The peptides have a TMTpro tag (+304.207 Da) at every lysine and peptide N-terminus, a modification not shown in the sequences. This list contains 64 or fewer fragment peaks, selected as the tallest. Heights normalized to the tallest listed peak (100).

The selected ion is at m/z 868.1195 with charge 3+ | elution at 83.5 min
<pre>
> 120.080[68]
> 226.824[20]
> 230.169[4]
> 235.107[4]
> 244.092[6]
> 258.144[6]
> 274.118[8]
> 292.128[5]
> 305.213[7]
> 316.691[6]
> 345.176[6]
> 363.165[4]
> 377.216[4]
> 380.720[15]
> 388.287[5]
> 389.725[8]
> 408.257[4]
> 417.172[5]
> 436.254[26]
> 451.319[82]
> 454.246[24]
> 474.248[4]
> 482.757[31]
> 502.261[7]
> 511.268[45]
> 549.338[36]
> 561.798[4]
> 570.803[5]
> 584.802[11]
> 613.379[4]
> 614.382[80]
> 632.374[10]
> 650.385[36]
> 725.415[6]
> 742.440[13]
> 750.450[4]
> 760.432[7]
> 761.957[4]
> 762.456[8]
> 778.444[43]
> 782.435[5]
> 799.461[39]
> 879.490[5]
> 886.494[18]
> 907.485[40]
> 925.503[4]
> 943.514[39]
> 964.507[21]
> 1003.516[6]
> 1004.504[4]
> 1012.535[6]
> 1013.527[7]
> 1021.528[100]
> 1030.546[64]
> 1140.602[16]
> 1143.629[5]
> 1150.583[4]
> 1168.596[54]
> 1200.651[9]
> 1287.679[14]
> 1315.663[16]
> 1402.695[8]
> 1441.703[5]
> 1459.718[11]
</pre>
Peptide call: MLTQEGGFFSGISGSGQYK
Posterior probability: 65%
Next best: MLTQEGGFFSGLSGSGQYK (35%)
Mass alone cannot separate the I and L versions.
Neutral mass: 2601.337 Da
Fragment assignments, taking the likeliest candidate: 1021.528 = b7, 451.319 = y1, 614.382 = y2, 120.080 = imm(F), 1030.546 = y7, 1168.596 = b8, 778.444 = b4, 907.485 = b5, 943.514 = y6, 799.461 = y4, 549.338 = b2, 650.385 = b3, 436.254 = b1, 964.507 = b6, 886.494 = y5, 1315.663 = b9, 1140.602 = a8, 1287.679 = y10, 742.440 = y3, 1459.718 = b11, 632.374 = b3-H2O, 1200.651 = y9, 1402.695 = b10, 305.213 = tag ion, 1013.527 = y7-NH3, 760.432 = b4-H2O, 1003.516 = b7-H2O, 1012.535 = y7-H2O, 725.415 = y3-NH3, 345.176 = internal-SGIS, 244.092 = internal-EGG, 258.144 = internal-SGI, 292.128 = internal-QY, 1441.703 = b11-H2O, 782.435 = y4-NH3, 1143.629 = y8, 879.490 = a5, 750.450 = a4, 1004.504 = b7-NH3, 408.257 = a1, 235.107 = internal-FS, 1150.583 = b8-H2O, 925.503 = y6-H2O

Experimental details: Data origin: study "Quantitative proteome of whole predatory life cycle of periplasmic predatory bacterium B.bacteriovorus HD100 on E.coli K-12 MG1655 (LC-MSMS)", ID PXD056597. Taxonomy: Bdellovibrio bacteriovorus HD100. Sample details: strain: HD100 and K-12 MG1655; material: cell pellet; genotype: wild type; medium: Ca/HEPES buffer. The proteins had been digested by trypsin. Mass spectrometer used: Orbitrap Fusion Lumos.